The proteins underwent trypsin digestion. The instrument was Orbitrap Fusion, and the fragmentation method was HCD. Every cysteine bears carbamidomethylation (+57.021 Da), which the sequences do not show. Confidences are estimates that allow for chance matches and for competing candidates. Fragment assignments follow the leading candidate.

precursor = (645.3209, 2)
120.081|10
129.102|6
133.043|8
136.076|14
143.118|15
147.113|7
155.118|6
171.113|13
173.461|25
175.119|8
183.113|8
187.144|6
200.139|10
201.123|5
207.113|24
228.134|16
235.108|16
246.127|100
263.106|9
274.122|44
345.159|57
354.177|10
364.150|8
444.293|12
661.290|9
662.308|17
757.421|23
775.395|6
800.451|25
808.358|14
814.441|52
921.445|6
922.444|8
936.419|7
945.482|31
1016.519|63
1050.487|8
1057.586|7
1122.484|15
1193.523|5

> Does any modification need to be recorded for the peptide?
No, nothing to report.

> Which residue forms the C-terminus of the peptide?
That is arginine (R).

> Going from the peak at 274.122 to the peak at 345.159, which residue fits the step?
A residue mass of 71.037, that of alanine (A), matches the observed gap of 71.037.

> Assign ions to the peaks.
a_1 133.043, int. GL-CO 143.118, int. GL 171.113, y_1 175.119, a_2 246.127, b_2 274.122, b_3 345.159, y_4 444.293, y_7 757.421, y_8 814.441, y_9 945.482, y_10 1016.519

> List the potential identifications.
CIAMGPTDGLVR
Confidence in the match: firm

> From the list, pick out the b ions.
b2 and b3.

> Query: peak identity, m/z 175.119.
m/z 175.119 is y_1: the last residue (R), charge 1+.